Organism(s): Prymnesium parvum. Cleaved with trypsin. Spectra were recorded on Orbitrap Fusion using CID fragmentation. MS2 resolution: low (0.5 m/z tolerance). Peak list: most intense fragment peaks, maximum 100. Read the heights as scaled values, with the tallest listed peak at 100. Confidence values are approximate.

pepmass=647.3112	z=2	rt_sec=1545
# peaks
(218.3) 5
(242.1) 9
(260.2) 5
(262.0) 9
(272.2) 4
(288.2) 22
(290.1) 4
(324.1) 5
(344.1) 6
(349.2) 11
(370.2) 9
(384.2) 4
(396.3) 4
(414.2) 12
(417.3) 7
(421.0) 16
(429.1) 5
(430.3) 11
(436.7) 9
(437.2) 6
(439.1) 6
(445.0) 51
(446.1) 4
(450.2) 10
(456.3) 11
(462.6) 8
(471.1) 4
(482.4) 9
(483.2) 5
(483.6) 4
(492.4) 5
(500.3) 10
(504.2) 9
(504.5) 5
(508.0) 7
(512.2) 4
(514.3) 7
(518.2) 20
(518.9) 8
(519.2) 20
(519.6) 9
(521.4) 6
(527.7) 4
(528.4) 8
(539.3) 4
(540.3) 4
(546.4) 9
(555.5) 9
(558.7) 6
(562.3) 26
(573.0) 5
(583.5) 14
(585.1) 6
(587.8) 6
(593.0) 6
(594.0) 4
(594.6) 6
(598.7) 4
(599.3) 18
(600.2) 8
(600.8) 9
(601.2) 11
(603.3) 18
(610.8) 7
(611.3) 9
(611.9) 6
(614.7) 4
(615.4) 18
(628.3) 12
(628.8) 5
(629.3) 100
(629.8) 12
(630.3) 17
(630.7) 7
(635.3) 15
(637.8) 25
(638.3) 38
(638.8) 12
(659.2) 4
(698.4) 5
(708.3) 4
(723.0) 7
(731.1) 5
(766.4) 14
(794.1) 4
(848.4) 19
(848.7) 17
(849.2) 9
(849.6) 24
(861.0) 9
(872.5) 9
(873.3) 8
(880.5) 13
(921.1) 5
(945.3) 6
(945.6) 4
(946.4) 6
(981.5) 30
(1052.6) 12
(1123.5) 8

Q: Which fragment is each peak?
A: 262.0 -> y2 +SR | 349.2 -> y3 +S | 450.2 -> y4 +T | 521.4 -> y5 +A | 635.3 -> y6 +N | 766.4 -> y7 +M | 880.5 -> y8 +N | 981.5 -> y9 +T | 1052.6 -> y10 +A | 1123.5 -> y11 +A | 562.3 -> y11++ | 242.1 -> b3 +AVA | 414.2 -> b5 +AT | 528.4 -> b6 +N | 396.3 -> b5-H2O | 500.3 -> a6 | 638.3 -> precursor-H2O++

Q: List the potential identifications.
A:
* AVAATNMNATSSR [0.99]

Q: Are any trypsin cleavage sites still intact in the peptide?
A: It has none.